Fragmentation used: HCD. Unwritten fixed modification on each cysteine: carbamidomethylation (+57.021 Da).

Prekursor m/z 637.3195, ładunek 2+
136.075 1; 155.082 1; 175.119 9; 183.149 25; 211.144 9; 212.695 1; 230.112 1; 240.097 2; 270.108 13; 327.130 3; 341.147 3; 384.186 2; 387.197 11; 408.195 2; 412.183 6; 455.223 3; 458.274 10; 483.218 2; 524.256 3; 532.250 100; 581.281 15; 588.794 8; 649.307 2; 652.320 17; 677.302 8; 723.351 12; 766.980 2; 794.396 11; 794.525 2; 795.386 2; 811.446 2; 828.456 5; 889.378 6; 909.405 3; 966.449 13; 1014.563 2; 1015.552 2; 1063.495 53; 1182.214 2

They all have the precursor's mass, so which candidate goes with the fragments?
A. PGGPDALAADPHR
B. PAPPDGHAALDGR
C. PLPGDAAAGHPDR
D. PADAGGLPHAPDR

Result: C, PLPGDAAAGHPDR. The counts of b and y ions that match are 4 for A, 2 for B, 13 for C and 4 for D.

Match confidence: 99%
Identified fragments:
532.250 → y11^2
1063.495 → y11
183.149 → a2
652.320 → y6
581.281 → y5
270.108 → PGD internal
966.449 → y10
723.351 → y7
387.197 → y3
794.396 → y8
175.119 → y1
211.144 → b2
588.794 → y12^2
412.183 → PGDAA internal
909.405 → y9
524.256 → y4
341.147 → PGDA internal
483.218 → PGDAAA internal
155.082 → PG internal